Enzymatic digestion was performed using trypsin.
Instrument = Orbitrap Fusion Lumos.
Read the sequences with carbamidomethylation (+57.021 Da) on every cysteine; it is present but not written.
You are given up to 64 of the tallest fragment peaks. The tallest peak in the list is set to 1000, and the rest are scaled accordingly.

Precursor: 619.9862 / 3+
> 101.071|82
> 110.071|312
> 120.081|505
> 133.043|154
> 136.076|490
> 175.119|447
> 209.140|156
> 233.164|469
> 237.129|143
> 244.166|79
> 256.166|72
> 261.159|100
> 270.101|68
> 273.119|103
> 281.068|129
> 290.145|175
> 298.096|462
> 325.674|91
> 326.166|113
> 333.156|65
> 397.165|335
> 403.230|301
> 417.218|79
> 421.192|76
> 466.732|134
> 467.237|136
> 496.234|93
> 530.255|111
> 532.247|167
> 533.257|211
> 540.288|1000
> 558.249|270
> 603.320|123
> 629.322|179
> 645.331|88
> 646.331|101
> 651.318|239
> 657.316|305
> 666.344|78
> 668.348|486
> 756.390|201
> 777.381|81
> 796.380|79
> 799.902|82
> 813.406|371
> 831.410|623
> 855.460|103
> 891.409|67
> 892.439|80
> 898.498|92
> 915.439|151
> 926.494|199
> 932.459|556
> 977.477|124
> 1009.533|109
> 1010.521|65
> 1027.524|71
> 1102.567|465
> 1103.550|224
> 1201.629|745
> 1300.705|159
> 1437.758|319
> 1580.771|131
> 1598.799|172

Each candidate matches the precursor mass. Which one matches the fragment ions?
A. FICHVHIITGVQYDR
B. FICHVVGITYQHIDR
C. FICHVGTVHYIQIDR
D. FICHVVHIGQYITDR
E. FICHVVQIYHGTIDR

B

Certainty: 99%
Peak assignments: 540.288 is y4; 1201.629 is y10; 831.410 is y6; 932.459 is y7; 120.081 is Imm-F; 136.076 is Imm-Y; 668.348 is y5; 233.164 is a2; 1102.567 is y9; 298.096 is internal CH; 175.119 is y1; 813.406 is b7; 397.165 is internal CHV; 1437.758 is y12; 110.071 is Imm-H; 657.316 is b5; 403.230 is y3; 558.249 is b4; 651.318 is y5-NH3; 756.390 is b6; 926.494 is b8; 629.322 is a5; 290.145 is y2; 1300.705 is y11; 133.043 is Imm-C(cam); 915.439 is y7-NH3; 467.237 is y7++ iso1; 466.732 is y7++; 1580.771 is y13-NH3; 326.166 is y5-NH3++; 530.255 is a4; 1009.533 is b9-H2O; 273.119 is y2-NH3; 261.159 is b2; 496.234 is internal CHVV; 898.498 is a8; 325.674 is y5-H2O++; 101.071 is Imm-Q; 421.192 is b3; 256.166 is internal VVG; 270.101 is internal CH-CO